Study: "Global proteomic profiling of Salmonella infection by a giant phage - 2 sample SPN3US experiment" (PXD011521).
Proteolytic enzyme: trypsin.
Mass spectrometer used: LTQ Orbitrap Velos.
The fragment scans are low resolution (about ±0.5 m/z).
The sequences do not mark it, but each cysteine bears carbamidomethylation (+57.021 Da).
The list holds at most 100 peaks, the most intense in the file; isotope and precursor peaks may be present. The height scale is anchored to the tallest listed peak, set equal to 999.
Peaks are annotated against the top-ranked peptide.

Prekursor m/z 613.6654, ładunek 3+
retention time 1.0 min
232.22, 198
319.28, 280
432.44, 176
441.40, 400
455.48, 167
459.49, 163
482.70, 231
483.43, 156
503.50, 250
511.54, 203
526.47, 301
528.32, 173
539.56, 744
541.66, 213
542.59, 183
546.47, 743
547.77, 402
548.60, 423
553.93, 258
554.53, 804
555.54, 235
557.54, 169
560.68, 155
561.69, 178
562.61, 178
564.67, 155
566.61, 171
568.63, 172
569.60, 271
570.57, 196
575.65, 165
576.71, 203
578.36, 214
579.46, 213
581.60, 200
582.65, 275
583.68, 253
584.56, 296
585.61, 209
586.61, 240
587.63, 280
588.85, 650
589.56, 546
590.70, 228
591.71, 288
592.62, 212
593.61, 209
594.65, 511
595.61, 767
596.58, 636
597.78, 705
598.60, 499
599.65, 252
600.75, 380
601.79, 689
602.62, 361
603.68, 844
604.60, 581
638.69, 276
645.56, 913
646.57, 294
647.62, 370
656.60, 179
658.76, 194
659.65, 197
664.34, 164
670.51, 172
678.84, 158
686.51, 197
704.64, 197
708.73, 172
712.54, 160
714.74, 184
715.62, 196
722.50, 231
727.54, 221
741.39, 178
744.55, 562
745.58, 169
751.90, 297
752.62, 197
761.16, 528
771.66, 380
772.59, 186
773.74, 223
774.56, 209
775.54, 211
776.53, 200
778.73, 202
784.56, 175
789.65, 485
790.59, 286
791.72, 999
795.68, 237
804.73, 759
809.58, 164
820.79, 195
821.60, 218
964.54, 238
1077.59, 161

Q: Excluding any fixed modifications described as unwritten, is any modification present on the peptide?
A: No, none to report.

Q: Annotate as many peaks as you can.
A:
mz,ion
232.22,y_2
319.28,y_3
432.44,y_4
546.47,y_5
645.56,y_6
744.55,y_7
678.84,y_12^2+
791.72,y_14^2+
741.39,b_6
548.60,b_9^2+
597.78,b_10^2+
647.62,b_11^2+
704.64,b_12^2+
761.16,b_13^2+
804.73,b_14^2+
528.32,y_14^3+ or y_5-H2O
646.57,y_6 isotope
745.58,y_7 isotope

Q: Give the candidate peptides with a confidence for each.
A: {"EQPEKEQLLVVNLSGR": "near certain"}

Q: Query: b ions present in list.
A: b6, b9, b10, b11, b12, b13 and b14.